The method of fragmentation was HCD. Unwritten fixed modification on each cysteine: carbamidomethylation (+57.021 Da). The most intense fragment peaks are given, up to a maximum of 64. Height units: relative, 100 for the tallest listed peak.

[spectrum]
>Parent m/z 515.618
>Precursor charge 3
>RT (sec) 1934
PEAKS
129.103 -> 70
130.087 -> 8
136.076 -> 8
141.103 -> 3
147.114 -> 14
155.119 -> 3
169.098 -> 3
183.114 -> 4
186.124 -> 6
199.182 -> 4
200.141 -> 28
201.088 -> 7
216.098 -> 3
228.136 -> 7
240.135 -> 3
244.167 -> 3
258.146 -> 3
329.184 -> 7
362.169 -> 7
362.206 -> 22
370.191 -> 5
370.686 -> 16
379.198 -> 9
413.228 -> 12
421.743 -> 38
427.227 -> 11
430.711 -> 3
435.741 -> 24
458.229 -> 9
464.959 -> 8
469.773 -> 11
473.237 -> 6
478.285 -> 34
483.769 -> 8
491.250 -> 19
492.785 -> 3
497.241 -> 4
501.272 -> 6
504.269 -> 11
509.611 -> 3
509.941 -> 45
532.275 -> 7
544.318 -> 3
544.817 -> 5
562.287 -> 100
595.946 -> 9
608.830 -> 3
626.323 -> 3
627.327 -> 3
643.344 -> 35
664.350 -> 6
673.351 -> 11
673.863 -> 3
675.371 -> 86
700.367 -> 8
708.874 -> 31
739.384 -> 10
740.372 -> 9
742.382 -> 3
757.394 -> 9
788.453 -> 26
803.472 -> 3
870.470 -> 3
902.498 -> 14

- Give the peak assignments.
  147.114 → y1
362.206 → y3
491.250 → y4
562.287 → y5
675.371 → y6
788.453 → y7
902.498 → y8
544.318 → y10(2+)
608.830 → y11(2+)
673.351 → y12(2+)
708.874 → y13(2+)
200.141 → b2
329.184 → b3
458.229 → b4
643.344 → b6
757.394 → b7
379.198 → b7(2+)
870.470 → b8
435.741 → b8(2+)
129.103 → y1-H2O
130.087 → y1-NH3
258.146 → y2-NH3
473.237 → y4-H2O
664.350 → y12-H2O(2+)
700.367 → y13-NH3(2+)
183.114 → b2-NH3
497.241 → b5-H2O
626.323 → b6-NH3
739.384 → b7-H2O
370.191 → b7-H2O(2+)
370.686 → b7-NH3(2+)
427.227 → b8-NH3(2+)
483.769 → b9-NH3(2+)
627.327 → b12-NH3(2+)
509.611 → p-H2O(3+)
509.941 → p-NH3(3+)
186.124 → int. GK
201.088 → int. AE
216.098 → int. SQ
228.136 → int. NI

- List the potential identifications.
  KAEEGKNILAESQK (0.99)

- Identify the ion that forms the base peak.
  mz=562.287; ion=y5; description=the last 5 residues (AESQK), charge 1+

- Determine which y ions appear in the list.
  y1, y3, y4, y5, y6, y7, y8, y10, y11, y12 and y13.

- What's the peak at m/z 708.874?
  m/z 708.874 is y13(2+): the last 13 residues (AEEGKNILAESQK), charge 2+.

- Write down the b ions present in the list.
  b2, b3, b4, b6, b7 and b8.